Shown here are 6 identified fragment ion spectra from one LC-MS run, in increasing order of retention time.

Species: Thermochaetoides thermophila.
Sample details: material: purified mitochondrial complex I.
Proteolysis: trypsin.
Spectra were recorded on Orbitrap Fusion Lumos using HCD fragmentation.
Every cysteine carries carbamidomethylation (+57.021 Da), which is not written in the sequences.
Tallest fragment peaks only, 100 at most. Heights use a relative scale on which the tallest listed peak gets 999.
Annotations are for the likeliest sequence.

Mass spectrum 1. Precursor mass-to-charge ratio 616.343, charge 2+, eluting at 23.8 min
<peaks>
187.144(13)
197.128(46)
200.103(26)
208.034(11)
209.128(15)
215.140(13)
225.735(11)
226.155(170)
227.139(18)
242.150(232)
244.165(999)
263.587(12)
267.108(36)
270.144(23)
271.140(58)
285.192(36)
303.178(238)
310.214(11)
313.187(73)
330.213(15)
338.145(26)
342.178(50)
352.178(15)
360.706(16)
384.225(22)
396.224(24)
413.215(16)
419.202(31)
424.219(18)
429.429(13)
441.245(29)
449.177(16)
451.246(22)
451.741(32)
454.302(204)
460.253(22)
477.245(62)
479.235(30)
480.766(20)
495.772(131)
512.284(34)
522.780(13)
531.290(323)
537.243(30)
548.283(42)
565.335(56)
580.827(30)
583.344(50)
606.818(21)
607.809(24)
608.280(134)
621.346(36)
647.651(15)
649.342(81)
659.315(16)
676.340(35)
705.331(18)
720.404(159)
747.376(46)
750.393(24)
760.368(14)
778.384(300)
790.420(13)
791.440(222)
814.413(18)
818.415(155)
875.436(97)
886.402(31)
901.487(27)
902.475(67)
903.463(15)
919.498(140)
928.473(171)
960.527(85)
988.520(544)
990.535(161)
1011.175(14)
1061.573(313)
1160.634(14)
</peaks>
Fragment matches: int(AQ) (200.103); y2-H2O (226.155); y2-NH3 (227.139); b3 (242.150); y2 (244.165); int(HE) (267.108); int(AAQ) (271.140); a4 (285.192); b4 (313.187); int(AHE) (338.145); int(AAQA) (342.178); y6^2 (360.706); y7^2 (396.224); b5-NH3 (424.219); b5 (441.245); y8-H2O^2 (451.246); y8-NH3^2 (451.741); y4 (454.302); y8^2 (460.253); int(HEPI) (477.245); y9^2 (495.772); b6 (512.284); y10-NH3^2 (522.780); y10^2 (531.290); y5-H2O (565.335); y11^2 (580.827); y5 (583.344); a7 (621.346); b7 (649.342); y6 (720.404); a8 (750.393); b8-H2O (760.368); b8 (778.384); y7 (791.440); b9 (875.436); y8-H2O (901.487); y8-NH3 (902.475); y8 (919.498); a10 (960.527); b10 (988.520); y9 (990.535); y10 (1061.573); y11 (1160.634)
Best hit: AVAAQAHEPIPK - 99%
Chemical formula: C55H90N16O16

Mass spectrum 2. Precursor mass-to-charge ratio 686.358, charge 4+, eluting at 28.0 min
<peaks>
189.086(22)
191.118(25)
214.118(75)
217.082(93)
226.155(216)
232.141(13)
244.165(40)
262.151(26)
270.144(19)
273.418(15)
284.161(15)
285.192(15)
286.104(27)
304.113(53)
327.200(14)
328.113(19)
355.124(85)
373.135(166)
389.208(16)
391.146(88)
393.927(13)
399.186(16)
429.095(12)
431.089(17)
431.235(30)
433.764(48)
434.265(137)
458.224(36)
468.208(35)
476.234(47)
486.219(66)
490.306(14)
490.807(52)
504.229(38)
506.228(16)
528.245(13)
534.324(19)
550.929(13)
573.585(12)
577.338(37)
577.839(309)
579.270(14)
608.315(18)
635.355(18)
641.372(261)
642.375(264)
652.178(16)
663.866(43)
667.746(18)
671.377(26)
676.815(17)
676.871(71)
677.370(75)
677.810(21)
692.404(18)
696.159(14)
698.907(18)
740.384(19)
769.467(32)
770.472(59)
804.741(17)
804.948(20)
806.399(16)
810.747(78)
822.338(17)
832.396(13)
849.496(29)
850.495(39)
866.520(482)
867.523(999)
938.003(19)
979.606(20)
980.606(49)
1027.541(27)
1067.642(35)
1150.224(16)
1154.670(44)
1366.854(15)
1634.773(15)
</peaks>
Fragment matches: b3 (214.118); y2-H2O (226.155); y2 (244.165); b7-NH3 (608.315); y12^2 (642.375); y7 (671.377); y13^2 (698.907); y20^3 (740.384); y15^2 (804.948); y22^3 (810.747); y17^2 (938.003); y10 (1027.541)
Best hit: AAAVPNTNEHEPDLKKNELPTTGAPK - 90%
Chemical formula: C118H192N34O41

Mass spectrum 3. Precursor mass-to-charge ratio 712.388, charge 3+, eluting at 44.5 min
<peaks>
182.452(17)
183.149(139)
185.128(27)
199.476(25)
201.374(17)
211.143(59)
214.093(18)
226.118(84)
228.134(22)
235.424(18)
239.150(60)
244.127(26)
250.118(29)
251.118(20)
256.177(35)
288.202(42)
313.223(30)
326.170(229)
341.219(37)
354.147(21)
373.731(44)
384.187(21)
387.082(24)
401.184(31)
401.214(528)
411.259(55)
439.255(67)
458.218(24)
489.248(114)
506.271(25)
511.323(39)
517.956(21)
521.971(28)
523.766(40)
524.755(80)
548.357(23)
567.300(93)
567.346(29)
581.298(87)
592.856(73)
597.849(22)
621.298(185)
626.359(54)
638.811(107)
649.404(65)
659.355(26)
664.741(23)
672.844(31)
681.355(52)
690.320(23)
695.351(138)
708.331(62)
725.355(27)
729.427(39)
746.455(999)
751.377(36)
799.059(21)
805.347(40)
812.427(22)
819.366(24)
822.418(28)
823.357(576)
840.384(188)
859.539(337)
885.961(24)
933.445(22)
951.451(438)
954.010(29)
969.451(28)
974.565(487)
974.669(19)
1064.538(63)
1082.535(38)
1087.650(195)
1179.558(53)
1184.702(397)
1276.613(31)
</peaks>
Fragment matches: int(PL-CO) (183.149); int(PL) (211.143); b2-NH3 (239.150); int(DK) (244.127); b2 (256.177); y2 (288.202); int(PLD) (326.170); y6^2 (373.731); int(PLDL) (439.255); b4-NH3 (489.248); b4 (506.271); b9^2 (524.755); y4 (548.357); b10^2 (581.298); y10^2 (592.856); b5 (621.298); b11^2 (638.811); y5 (649.404); b6-H2O (690.320); b12^2 (695.351); b6 (708.331); y6-NH3 (729.427); y6 (746.455); b7-H2O (805.347); b7 (823.357); y7 (859.539); b8-H2O (933.445); b8 (951.451); y8 (974.565); y9 (1087.650); y10 (1184.702); b11 (1276.613)
Best hit: VRYSDSDKPLDLPTLFLR - 99%
Chemical formula: C97H155N25O29

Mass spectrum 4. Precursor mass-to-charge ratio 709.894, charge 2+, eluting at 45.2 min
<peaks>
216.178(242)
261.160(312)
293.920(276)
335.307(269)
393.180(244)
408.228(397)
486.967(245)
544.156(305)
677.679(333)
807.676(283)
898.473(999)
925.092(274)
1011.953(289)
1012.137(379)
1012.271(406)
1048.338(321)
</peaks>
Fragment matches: b2 (261.160); b3 (408.228); y8 (898.473)
Best hit: IFFLPNTPVQSR - 90%
Chemical formula: C67H103N17O17

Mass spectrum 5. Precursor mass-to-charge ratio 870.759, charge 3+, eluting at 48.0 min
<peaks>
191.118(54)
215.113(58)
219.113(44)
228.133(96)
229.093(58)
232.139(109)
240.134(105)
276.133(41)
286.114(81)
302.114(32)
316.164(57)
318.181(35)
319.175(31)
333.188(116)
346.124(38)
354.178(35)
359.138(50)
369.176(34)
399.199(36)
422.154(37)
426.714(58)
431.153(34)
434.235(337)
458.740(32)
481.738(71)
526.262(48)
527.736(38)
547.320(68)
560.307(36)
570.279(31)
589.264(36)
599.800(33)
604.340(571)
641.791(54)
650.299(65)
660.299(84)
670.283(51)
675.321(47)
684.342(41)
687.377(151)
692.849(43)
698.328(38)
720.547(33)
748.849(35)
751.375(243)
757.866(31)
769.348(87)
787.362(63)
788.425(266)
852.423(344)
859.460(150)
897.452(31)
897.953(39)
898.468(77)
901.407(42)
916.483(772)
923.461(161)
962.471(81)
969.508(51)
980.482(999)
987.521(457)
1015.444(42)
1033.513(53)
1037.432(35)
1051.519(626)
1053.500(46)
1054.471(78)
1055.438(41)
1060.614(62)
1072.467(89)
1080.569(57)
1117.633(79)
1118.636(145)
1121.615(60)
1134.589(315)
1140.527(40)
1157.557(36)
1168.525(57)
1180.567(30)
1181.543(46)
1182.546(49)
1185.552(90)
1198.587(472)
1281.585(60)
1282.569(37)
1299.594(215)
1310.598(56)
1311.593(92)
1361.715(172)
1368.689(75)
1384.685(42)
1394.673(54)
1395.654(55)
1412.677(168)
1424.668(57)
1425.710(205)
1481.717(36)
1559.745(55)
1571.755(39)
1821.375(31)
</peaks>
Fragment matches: int(FA-CO) (191.118); y2-NH3 (215.113); int(FA) (219.113); int(GIG) (228.133); int(NN) (229.093); y2 (232.139); b2-H2O (240.134); int(FAG) (276.133); int(NNG) (286.114); int(DW) (302.114); y3-NH3 (316.164); int(GLF) (318.181); y3 (333.188); b3-H2O (369.176); int(NNGI) (399.199); y8^2 (426.714); int(EDW) (431.153); y4 (434.235); y10-H2O^2 (481.738); y11^2 (526.262); b9-H2O^2 (527.736); y5 (547.320); y12^2 (599.800); y6 (604.340); b12-NH3^2 (641.791); b12^2 (650.299); b5-H2O (670.283); y7-CH4SO (687.377); b13-NH3^2 (698.328); y7 (751.375); b6-H2O (769.348); b6 (787.362); y8-CH4SO (788.425); y8 (852.423); y9-CH4SO (859.460); b7 (901.407); y10-CH4SO (916.483); y9 (923.461); y10-H2O (962.471); y10 (980.482); y11-CH4SO (987.521); b8 (1015.444); y11-H2O (1033.513); y11 (1051.519); b9-NH3 (1055.438); b9 (1072.467); y12-CH4SO (1134.589); a10 (1157.557); b10-NH3 (1168.525); y12-H2O (1180.567); b10 (1185.552); y12 (1198.587); b12-H2O (1281.585); b12-NH3 (1282.569); b12 (1299.594); y15-CH4SO (1361.715); y14 (1368.689); a13 (1384.685); b13-H2O (1394.673); b13-NH3 (1395.654); b13 (1412.677); y15 (1425.710); b14 (1559.745)
Best hit: EKEDWVNNGIGGLFAGATM(ox)GLTTGR - 99%
Chemical formula: C112H176N32O38S

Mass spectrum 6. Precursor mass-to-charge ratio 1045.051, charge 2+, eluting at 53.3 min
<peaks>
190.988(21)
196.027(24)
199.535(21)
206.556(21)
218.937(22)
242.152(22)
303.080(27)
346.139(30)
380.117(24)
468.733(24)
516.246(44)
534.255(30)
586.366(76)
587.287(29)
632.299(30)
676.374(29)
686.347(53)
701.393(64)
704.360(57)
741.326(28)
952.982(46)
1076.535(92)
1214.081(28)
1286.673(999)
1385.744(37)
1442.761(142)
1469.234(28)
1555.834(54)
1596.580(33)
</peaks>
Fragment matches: b5-H2O (516.246); b5 (534.255); y5 (586.366); b7-H2O (686.347); y6 (701.393); b7 (704.360); y9 (1076.535); y11 (1286.673); y12 (1385.744); y13 (1442.761); y14 (1555.834)
Best hit: AVSEFLGVPLPYDDVAQLR - 90%
Chemical formula: C96H149N23O29